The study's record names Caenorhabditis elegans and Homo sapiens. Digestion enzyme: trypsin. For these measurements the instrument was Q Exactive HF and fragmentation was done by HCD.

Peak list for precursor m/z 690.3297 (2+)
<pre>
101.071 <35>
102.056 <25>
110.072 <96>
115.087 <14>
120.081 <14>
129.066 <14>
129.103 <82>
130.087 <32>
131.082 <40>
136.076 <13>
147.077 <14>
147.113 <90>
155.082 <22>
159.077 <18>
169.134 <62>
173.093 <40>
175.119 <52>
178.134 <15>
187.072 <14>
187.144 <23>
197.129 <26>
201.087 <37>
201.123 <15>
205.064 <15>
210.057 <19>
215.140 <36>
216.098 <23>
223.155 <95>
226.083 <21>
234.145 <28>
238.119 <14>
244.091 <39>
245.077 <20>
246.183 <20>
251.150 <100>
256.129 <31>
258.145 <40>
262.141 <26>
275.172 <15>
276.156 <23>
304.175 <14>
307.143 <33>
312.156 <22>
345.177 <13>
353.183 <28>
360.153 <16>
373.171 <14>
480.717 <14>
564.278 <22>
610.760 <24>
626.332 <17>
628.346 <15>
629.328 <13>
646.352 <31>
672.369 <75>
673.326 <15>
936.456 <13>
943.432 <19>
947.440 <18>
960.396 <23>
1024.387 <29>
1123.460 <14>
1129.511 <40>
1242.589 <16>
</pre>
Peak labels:
ion	m/z
y(1) +K	147.113
y(2) +C[+57.0215]	307.143
y(5) +SGL	564.278
y(9)	943.432
y(11) +AD	1129.511
y(12) +L	1242.589
b(2) +HL	251.150
b(7)^2	373.171
b(10)^2 +ASG	480.717
y(1)-H2O	129.103
y(1)-NH3	130.087
b(3)-H2O	304.175
a(2)	223.155
int ASG	216.098
int ADG	244.091
int SGL	258.145
immonium H	110.072
Sequences that fit:
1. HLADGNHASGLC[+57.0215]K, firm, 99%
Mods: carbamidomethylation on C12
Elemental formula: C56H90N20O19S
Intensity explained: 41%
Bond coverage: 8 of 12
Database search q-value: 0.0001
Protein: Chitin-binding type-2 domain-containing protein (C39D10.7, Q18529)
Position in protein: 562-574
Organism: Caenorhabditis elegans
Precursor neutral mass: 1378.645 Da
Stretches of unproven order: A3-D4, G5-H7, S9-G10